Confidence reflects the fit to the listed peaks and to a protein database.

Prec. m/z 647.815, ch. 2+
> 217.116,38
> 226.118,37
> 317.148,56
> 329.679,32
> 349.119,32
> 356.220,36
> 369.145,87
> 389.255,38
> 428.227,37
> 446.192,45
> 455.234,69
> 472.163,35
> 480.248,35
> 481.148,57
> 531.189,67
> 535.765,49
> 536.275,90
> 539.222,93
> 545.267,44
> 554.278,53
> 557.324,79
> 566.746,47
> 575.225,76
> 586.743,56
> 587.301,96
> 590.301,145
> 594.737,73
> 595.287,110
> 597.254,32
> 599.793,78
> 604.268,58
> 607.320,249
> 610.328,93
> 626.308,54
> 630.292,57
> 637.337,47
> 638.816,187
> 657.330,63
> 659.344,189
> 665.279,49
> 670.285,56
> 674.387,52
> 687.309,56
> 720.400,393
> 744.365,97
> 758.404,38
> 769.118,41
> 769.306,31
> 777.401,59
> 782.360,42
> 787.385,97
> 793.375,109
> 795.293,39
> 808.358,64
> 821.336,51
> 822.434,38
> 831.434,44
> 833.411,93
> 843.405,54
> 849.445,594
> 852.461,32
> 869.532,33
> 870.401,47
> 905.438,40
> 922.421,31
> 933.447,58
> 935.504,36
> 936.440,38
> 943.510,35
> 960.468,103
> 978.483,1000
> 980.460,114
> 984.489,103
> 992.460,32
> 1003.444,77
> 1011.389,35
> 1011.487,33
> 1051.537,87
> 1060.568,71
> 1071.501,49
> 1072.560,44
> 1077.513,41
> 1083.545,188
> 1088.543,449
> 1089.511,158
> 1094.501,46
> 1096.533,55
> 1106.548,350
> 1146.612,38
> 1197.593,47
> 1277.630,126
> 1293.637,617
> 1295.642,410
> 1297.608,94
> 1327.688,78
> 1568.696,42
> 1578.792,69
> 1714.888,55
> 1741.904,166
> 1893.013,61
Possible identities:
  STQEEIW[+31.9898]TLR: 0.90
PTMs: dioxidation on W7
Elemental formula: C55H87N15O21
Matched intensity: 40%
Bond coverage: 6 of 9
Measured neutral mass: 1293.615 Da
Order not fixed by the main ion series: S1-T2, T8-R10
Marked peaks: 317.148 -> b3, 389.255 -> y3, 446.192 -> b4, 545.267 -> y8-NH3^2, 575.225 -> b5, 590.301 -> y4-NH3, 595.287 -> y9-H2O^2, 607.320 -> y4, 638.816 -> precursor-H2O^2, 720.400 -> y5, 831.434 -> y6-H2O, 849.445 -> y6, 960.468 -> y7-H2O, 978.483 -> y7, 1088.543 -> y8-H2O, 1089.511 -> y8-NH3, 1106.548 -> y8

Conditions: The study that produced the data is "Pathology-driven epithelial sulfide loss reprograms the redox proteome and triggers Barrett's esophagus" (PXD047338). Source organism: Homo sapiens. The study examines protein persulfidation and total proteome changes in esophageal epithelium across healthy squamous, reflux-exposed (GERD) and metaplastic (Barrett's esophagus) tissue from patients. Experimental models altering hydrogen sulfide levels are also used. Recorded for this sample: material: esophageal biopsy. Enzyme: trypsin. The mass spectrometer was timsTOF Pro 2.